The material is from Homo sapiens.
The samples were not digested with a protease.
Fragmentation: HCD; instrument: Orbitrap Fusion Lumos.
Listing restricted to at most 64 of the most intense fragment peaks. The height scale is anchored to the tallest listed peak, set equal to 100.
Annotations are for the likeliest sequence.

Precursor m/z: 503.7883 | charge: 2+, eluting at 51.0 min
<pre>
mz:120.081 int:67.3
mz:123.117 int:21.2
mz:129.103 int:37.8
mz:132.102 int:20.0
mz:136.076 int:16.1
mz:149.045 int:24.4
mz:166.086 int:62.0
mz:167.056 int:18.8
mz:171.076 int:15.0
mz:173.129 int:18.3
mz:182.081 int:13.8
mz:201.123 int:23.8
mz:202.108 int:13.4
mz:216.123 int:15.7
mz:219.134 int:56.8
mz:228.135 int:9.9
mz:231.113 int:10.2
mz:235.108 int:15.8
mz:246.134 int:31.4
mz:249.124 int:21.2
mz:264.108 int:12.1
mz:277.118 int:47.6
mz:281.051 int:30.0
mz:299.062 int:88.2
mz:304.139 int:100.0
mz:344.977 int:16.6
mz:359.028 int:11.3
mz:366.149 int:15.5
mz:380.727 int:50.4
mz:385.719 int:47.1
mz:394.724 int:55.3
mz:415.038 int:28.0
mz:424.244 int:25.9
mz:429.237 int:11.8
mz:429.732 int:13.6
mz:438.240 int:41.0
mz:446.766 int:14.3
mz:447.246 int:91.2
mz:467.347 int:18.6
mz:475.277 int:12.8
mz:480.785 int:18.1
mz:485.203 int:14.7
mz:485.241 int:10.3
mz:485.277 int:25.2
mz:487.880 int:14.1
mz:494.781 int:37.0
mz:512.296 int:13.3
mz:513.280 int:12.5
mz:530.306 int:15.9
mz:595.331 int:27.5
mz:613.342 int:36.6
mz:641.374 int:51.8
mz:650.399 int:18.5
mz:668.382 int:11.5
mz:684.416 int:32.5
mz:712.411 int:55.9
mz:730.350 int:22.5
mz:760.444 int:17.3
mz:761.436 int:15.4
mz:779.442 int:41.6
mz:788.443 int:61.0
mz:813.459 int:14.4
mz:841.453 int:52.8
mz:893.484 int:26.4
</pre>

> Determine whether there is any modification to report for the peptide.
No, there is none to report.

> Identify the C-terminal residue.
Leucine or isoleucine, i.e. L/I.

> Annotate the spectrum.
y1 (132.102) | y2 (219.134) | y5 (650.399) | y6 (779.442) | y7^2 (446.766) | y8^2 (475.277) | b3 (228.135) | b5 (513.280) | b6 (641.374) | b7 (788.443) | b7^2 (394.724) | b8^2 (438.240) | y2-18 (201.123) | y6-18 (761.436) | b7-18^2 (385.719) | b8-18^2 (429.237) | b8-17^2 (429.732) | a7 (760.444) | p-18^2 (494.781) | imm(F) (120.081)

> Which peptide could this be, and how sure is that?
GGLERKFSL
Confidence in the match: 98%

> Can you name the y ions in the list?
y1, y2, y5, y6, y7 and y8.

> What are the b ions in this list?
b3, b5, b6, b7 and b8.